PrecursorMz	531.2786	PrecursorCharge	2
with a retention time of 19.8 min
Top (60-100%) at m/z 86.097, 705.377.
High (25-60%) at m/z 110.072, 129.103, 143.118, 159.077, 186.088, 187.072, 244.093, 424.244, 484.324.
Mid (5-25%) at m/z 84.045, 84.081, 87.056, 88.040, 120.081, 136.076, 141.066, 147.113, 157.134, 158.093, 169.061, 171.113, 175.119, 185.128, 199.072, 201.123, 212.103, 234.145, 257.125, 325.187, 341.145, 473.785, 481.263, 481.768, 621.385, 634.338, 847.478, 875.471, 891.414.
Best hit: DAGIAASELSK 0.99
Modifications: none
Calculated monoisotopic mass: 1060.5401 Da
Precursor error: +2.4 ppm
Explained intensity: 58%
Bond coverage: 6 of 10
From protein: Chaperone protein DnaK (dnaK, B0ME07)
Position in protein: 297-307
Taxon: Anaerostipes caccae
Precursor neutral mass: 1060.543 Da
Order not shown by the fragments: D1-A2, A6-L9
Peak identities:
ion	m/z
imm E-H2O	84.05
imm K-NH3	84.08
imm L/I	86.10
a1	88.04
y1-H2O	129.10
internal GI-CO	143.12
y1	147.11
internal IA-CO	157.13
a2	159.08
b2-H2O	169.06
internal GI	171.11
internal IA	185.13
b2	187.07
internal LS	201.12
y2	234.15
b3	244.09
y6	634.34
y7	705.38

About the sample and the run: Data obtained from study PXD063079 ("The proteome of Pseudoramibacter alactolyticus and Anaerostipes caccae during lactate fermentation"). The study's record names Anaerostipes caccae and Pseudoramibacter alactolyticus. Recorded for this sample: material: cells; time: mid-exponential phase. The proteins underwent trypsin digestion. MS/MS on Q Exactive, fragmentation by HCD.